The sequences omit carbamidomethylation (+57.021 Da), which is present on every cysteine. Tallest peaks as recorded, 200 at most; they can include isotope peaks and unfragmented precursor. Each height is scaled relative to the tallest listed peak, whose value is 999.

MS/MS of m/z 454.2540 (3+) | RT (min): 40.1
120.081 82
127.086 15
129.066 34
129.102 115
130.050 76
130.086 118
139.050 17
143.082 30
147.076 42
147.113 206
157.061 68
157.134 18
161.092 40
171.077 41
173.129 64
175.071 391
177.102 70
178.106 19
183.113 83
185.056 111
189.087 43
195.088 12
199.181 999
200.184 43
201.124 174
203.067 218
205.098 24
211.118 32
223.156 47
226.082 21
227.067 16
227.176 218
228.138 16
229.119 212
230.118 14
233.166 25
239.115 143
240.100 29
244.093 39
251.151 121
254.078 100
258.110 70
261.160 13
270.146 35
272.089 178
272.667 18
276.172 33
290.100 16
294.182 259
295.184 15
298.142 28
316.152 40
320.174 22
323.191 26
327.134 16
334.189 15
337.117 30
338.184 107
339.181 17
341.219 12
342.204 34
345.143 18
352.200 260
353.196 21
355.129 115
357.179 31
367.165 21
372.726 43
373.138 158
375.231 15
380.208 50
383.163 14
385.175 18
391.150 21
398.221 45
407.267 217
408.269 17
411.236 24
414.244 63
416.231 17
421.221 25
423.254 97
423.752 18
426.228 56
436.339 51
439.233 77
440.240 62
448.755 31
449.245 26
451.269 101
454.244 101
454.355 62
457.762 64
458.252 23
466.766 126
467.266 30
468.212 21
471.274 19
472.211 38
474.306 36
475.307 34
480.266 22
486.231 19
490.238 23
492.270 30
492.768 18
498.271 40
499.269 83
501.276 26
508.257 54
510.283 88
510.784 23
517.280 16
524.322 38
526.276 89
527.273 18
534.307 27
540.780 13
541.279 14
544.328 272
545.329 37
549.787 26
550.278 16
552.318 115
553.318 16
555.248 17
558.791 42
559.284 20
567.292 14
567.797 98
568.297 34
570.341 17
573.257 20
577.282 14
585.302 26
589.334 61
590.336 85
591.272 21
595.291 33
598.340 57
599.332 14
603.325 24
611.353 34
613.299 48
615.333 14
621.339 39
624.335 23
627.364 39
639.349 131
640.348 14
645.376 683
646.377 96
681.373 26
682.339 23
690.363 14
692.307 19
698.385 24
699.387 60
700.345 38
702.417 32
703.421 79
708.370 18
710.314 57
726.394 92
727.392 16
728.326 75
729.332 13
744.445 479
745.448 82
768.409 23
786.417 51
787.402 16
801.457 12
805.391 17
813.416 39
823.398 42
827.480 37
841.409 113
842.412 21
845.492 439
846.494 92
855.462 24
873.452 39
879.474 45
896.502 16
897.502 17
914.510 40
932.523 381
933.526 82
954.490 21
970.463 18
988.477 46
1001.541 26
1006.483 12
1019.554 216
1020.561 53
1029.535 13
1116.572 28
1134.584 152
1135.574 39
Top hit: LLDSSTVTHLFK (prob. 99%)
Modifications: none
Molecular formula: C62H101N15O19
Theoretical neutral mass: 1359.7398 Da
Backbone bonds with an ion: 11 of 11
Protein match: Proteasome subunit alpha type-6 (Psma6, Q9QUM9)
Protein positions: 60-71
Protein's organism: Mus musculus
Peak annotations: a2 = 199.18 | y5 = 645.38 | y6 = 744.45 | y7 = 845.49 | int SS = 175.07 | y8 = 932.52 | y4 = 544.33 | int THL = 352.20 | y2 = 294.18 | int DS = 203.07 | b2 = 227.18 | y3 = 407.27 | y9 = 1019.55 | int LD = 229.12 | y1 = 147.11 | int DSS-H2O = 272.09 | int TV = 201.12 | y10 = 1134.58 | int TH = 239.12 | y8²⁺ = 466.77 | int HL = 251.15 | y1-NH3 = 130.09 | y1-H2O = 129.10 | int DS-H2O = 185.06 | int VTH = 338.18 | int VTHL = 451.27 | y10²⁺ = 567.80 | y7²⁺ = 423.25 | y5 isotope = 646.38 | y7 isotope = 846.49 | y9²⁺ = 510.28 | int THLF = 499.27 | int TV-H2O = 183.11 | y6 isotope = 745.45 | y8 isotope = 933.53 | immonium F = 120.08 | int TVTH = 439.23 | int SS-H2O = 157.06 | y8-H2O²⁺ = 457.76 | int TV-CO = 173.13 | y7-H2O²⁺ = 414.24 | y9 isotope = 1020.56 | int HL-CO = 223.16 | int HLF = 398.22 | a2 isotope = 200.18 | int ST = 189.09 | y6²⁺ = 372.73 | int SS-CO = 147.08 | y10-H2O²⁺ = 558.79 | int ST-H2O = 171.08 | int ST-CO = 161.09 | int LDS = 316.15 | y8-H2O = 914.51 | y5-H2O = 627.36 | y4 isotope = 545.33 | y7-H2O = 827.48 | y10²⁺ isotope = 568.30 | b3 = 342.20 | y2-H2O = 276.17 | y8²⁺ isotope = 467.27 | y10-H2O = 1116.57 | int LDS-H2O = 298.14 | y9-H2O²⁺ = 501.28 | y5²⁺ = 323.19 | y9-H2O = 1001.54 | int LF-CO = 233.17 | y11²⁺ = 624.34 | y8-NH3²⁺ = 458.25 | y9²⁺ isotope = 510.78 | int VTH-H2O = 320.17 | int DSST = 391.15 | b9 = 954.49 | y10-NH3²⁺ = 559.28 | y4²⁺ = 272.67 | y7²⁺ isotope = 423.75 | y3 isotope = 408.27 | int DSS = 290.10 | y2 isotope = 295.18 | int THL-H2O = 334.19 | y11-H2O²⁺ = 615.33 | int LF = 261.16

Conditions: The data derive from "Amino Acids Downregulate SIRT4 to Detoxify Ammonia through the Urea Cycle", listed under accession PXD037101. The material is from Mus musculus. Recorded for this sample: material: liver; extract: carbamyl-lysine peptide immunoenrichment. Proteins were cut into peptides with trypsin. Setup: Orbitrap Fusion Lumos, HCD.